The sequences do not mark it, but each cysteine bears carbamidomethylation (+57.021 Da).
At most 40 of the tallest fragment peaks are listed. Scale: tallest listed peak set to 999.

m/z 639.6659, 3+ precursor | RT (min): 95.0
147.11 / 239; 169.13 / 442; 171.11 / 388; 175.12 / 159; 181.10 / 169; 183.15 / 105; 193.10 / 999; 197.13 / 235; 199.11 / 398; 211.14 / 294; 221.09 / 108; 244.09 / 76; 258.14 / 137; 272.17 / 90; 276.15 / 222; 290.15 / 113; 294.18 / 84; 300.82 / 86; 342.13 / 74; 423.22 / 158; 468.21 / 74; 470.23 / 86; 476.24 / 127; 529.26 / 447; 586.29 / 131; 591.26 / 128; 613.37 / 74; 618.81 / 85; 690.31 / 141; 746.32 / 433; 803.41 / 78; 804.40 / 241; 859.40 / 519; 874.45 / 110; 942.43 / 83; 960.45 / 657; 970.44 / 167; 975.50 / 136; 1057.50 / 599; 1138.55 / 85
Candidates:
1) IPVPEDKYTALVDAEEK (high, 99%)
Modifications: none
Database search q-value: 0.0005
Observed mass: 1915.976 Da
Fragment annotation: 147.11 -> y1; 276.15 -> y2; 476.24 -> y4; 591.26 -> y5; 803.41 -> y7; 874.45 -> y8; 975.50 -> y9; 1138.55 -> y10; 804.40 -> y14(2+); 211.14 -> b2; 258.14 -> y2-H2O; 183.15 -> a2; 294.18 -> PVP internal; 342.13 -> PED internal; 470.23 -> PEDK internal
Probably mixed in: GYPTICYFEK (2+, m/z 639.30): 221.09 -> b2; 423.22 -> y3; 586.29 -> y4; 746.32 -> y5; 859.40 -> y6; 960.45 -> y7; 1057.50 -> y8

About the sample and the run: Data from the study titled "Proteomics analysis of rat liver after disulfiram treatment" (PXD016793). Source organism: Rattus norvegicus. Experimental condition: strain: Sprague-Dawley; material: liver; treatment: disulfiram; dose: 100 mg/kg body weight; medium: standard diet; time: 12 weeks. Protease used: trypsin. Acquisition: HCD on Q Exactive.